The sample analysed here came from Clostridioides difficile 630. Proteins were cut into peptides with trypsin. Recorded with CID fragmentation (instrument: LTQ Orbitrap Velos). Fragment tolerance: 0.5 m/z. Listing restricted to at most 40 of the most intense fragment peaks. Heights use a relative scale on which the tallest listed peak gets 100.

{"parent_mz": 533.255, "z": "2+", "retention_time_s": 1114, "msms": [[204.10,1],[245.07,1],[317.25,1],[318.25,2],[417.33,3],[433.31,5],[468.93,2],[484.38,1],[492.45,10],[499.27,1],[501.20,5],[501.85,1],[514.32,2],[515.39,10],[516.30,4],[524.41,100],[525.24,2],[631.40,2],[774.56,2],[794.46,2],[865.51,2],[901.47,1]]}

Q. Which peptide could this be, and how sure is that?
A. EAAYM(ox)HSIK
Est. probability: 99%

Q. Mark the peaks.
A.
* 524.41 = p-18(2+)
* 433.31 = y7(2+)
* 417.33 = b4-18
* 794.46 = y6
* 901.47 = b8-18